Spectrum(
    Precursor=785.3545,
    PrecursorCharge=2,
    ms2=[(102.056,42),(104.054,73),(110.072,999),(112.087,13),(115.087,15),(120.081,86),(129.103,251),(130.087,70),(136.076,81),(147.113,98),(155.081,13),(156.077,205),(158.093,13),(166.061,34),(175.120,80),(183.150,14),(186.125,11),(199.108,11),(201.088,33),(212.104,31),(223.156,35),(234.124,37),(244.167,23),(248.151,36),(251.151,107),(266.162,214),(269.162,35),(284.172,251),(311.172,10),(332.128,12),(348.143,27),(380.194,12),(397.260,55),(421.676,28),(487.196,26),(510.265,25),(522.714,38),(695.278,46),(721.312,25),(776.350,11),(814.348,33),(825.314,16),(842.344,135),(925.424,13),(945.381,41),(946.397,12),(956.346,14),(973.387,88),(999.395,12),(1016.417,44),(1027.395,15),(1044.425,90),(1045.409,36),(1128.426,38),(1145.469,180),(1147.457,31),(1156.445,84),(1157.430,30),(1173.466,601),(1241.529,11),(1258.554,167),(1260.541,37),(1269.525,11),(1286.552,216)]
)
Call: RFC(cam)C(cam)AFMAELHK
Certainty: probable
Chemical formula: C68H104N20O17S3
Mass error: -6.7 ppm
Intensity explained: 80%
Cleavages seen: 7 of 11
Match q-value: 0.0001
Protein: NADP-specific glutamate dehydrogenase (gdh, P00369)
Protein positions: 131-142
Precursor neutral mass: 1568.694 Da
Ion assignments: 147.113 y1; 284.172 y2; 397.260 y3; 695.278 b5; 842.344 b6; 421.676 b6²⁺; 973.387 b7; 487.196 b7²⁺; 1044.425 b8; 522.714 b8²⁺; 1173.466 b9; 1286.552 b10; 129.103 y1-H2O; 130.087 y1-NH3; 266.162 y2-H2O; 825.314 b6-NH3; 1027.395 b8-NH3; 1156.445 b9-NH3; 1269.525 b10-NH3; 814.348 a6; 1145.469 a9; 1258.554 a10; 776.350 prec-H2O²⁺; 201.088 internal-AE; 223.156 internal-LH-CO; 251.151 internal-LH; 332.128 internal-MAE; 380.194 internal-ELH; 102.056 imm. E; 104.054 imm. M; 110.072 imm. H; 112.087 imm. R-NH3; 120.081 imm. F

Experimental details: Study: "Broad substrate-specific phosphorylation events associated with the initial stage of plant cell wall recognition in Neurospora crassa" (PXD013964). Species sampled: Neurospora crassa. Sample conditions: strain: FGSC 2489; genotype: wild type; medium: Vogel's salts, pre-grown on 2% sucrose; treatment: D-xylose; dose: 2 mM; time: 2 minute. Proteins were digested with trypsin. These spectra were measured on Q Exactive.